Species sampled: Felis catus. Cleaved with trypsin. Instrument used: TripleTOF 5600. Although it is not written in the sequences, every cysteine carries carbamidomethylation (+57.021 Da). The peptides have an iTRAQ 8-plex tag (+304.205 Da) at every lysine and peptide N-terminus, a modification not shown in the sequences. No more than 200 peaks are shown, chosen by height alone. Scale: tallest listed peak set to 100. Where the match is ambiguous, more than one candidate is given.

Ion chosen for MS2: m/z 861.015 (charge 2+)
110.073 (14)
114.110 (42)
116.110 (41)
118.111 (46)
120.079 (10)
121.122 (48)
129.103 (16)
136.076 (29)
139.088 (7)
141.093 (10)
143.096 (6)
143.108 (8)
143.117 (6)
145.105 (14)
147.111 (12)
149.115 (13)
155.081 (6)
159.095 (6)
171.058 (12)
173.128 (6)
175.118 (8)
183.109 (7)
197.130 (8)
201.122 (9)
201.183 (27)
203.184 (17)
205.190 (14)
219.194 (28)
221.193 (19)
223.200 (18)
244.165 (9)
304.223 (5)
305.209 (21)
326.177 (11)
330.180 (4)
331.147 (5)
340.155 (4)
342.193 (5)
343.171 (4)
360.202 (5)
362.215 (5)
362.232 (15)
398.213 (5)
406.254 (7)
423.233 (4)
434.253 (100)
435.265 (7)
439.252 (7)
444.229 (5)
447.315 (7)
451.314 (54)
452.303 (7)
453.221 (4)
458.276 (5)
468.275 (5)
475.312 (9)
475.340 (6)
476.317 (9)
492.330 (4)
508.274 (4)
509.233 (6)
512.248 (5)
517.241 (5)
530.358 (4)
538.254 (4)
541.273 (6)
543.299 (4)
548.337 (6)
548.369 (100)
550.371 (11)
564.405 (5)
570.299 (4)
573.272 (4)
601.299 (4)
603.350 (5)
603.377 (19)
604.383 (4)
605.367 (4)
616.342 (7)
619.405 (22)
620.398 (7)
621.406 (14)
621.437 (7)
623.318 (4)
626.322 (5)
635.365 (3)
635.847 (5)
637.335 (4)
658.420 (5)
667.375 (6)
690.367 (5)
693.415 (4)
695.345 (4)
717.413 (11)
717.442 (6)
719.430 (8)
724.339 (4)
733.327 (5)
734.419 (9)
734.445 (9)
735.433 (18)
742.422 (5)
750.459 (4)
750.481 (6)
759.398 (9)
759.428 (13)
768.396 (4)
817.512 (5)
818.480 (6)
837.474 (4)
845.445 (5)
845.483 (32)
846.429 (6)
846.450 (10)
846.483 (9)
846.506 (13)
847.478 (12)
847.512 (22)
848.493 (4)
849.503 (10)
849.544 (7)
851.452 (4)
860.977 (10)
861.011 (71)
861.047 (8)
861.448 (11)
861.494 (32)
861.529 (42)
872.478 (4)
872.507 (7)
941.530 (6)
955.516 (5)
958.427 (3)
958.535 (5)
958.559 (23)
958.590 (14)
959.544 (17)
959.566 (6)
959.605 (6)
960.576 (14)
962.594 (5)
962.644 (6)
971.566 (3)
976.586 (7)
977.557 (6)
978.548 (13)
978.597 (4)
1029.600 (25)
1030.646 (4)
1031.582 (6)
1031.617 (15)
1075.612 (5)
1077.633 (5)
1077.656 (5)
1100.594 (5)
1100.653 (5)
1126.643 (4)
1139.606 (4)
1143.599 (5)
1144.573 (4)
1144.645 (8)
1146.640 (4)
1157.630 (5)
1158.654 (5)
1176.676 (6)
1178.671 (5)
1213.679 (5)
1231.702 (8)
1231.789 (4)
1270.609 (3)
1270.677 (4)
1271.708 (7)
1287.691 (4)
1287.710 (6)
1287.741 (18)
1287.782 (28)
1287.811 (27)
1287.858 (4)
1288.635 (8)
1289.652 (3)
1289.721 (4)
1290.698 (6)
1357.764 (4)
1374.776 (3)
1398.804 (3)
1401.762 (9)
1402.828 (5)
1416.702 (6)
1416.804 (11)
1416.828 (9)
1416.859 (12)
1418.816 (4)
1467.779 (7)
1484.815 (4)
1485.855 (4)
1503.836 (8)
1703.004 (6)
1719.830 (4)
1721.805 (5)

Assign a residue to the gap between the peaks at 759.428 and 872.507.
The two peaks differ by 113.079; this matches leucine or isoleucine (L/I), residue mass 113.084.

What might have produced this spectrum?
EPIDIVEGIK
Certainty: high, 99%

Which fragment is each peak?
451.314 = y1 | 564.405 = y2 | 621.437 = y3 | 750.481 = y4 | 849.544 = y5 | 1077.656 = y7 | 1287.782 = y9 | 434.253 = b1 | 759.428 = b4 | 872.507 = b5 | 971.566 = b6 | 1157.630 = b8 | 406.254 = a1 | 114.110 = reporter ion | 116.110 = reporter ion | 118.111 = reporter ion | 121.122 = reporter ion
Looks chimeric with: GLQNQIANSGLTVELDAPK (3+), giving 603.377 = b3 | 845.483 = b5 | 1029.600 = b7 | 1176.676 = y8